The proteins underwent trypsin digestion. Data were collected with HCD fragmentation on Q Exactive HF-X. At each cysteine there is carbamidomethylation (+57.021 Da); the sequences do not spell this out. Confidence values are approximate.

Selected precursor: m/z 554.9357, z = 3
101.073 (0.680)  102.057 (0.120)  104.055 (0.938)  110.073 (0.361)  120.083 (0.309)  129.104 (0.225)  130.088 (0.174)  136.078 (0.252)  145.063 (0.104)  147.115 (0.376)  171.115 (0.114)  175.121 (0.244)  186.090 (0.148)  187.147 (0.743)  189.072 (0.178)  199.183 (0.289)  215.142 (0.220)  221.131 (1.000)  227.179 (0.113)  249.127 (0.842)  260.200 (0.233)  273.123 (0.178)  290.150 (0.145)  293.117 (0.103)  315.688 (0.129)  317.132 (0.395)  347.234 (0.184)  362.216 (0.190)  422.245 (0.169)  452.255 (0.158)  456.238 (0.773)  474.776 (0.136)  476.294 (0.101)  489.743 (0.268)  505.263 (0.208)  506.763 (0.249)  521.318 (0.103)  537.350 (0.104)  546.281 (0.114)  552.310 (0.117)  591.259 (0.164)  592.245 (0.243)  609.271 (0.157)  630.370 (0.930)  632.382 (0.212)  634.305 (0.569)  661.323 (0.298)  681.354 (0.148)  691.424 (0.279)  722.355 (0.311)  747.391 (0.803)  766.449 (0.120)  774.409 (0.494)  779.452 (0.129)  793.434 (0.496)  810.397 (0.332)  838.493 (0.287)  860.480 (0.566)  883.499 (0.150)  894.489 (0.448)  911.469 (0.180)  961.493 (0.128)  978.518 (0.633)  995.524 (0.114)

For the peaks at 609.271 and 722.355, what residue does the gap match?
Spacing 113.084 -> leucine or isoleucine (L/I), residue mass 113.084.

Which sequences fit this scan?
#1 QHIDDLMEEYEIK, 0.99

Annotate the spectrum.
101.073 → a1
102.057 → imm. E
104.055 → imm. M
110.073 → imm. H
129.104 → y1-H2O
130.088 → y1-NH3
136.078 → imm. Y
147.115 → y1
260.200 → y2
552.310 → y4
591.259 → b5-H2O
592.245 → b5-NH3
609.271 → b5
681.354 → y5
722.355 → b6
810.397 → y6
Probable second peptide in the scan: SGQFGLVFQK, 2+, precursor 555.81. Ions: b2 145.063, b3 273.123, y3 422.245, y4 521.318, y6 691.424, y7 838.493